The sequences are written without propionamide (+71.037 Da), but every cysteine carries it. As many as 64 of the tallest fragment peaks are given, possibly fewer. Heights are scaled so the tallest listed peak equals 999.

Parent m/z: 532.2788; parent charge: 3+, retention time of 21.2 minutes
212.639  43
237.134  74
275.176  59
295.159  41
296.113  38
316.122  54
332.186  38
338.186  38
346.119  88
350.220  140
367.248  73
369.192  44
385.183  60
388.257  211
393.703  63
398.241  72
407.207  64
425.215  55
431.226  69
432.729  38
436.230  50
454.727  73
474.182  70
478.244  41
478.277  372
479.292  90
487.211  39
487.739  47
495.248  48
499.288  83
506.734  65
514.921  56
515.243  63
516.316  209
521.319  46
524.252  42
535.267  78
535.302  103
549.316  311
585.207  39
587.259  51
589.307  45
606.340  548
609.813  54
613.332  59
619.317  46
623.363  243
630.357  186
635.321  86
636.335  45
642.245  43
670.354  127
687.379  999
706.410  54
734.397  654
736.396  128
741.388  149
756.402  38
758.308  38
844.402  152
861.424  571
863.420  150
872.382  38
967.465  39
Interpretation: VHIQAGQCGNQIGAK [tentative, 50%]; else VHLQAGQCGNQIGAK [tentative, 50%]
Leucine and isoleucine cannot be told apart here.
Assignments under the best match: {"b2": 237.134, "y3": 275.176, "b6-NH3++": 295.159, "internal-CGN": 346.119, "b3": 350.220, "internal-QAGQ": 385.183, "y4": 388.257, "b8++": 454.727, "internal-QCGN": 474.182, "b4": 478.277, "y9++": 495.248, "y5-NH3": 499.288, "y10-NH3++": 515.243, "y5": 516.316, "a5": 521.319, "b5": 549.316, "b6-NH3": 589.307, "b6": 606.340, "y6-NH3": 613.332, "y6": 630.357, "y7-NH3": 670.354, "y7": 687.379, "b7": 734.397, "y8-NH3": 844.402, "y8": 861.424}

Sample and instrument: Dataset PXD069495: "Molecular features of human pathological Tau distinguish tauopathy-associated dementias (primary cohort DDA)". The material is from Homo sapiens. The sample: material: cerebral cortex; clinical group: Alzheimer disease; extract: sarkosyl-insoluble fraction. Proteolysis: trypsin. Recorded on timsTOF Pro.